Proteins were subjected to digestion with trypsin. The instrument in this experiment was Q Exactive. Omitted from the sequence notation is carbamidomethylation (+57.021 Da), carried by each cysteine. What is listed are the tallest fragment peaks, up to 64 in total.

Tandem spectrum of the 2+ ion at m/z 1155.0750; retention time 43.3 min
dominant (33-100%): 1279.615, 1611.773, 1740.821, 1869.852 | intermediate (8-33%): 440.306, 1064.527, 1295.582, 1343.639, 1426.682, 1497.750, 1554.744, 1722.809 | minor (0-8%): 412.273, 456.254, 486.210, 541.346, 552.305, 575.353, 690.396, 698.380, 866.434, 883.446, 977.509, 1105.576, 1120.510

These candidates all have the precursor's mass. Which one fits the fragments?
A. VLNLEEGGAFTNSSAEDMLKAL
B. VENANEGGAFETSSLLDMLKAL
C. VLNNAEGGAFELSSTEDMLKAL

VLNLEEGGAFTNSSAEDMLKAL, labeled A. Number of matched b and y ions: 13 for A, 2 for B and 4 for C.

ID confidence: firm, 99%
Fragment ions:
575.35 y5
690.40 y6
977.51 y9
1064.53 y10
1279.62 y12
1426.68 y13
1497.75 y14
1554.74 y15
1611.77 y16
1740.82 y17
1869.85 y18
698.38 b6
883.45 b9
1722.81 y17-H2O
552.31 b5-NH3
866.43 b9-NH3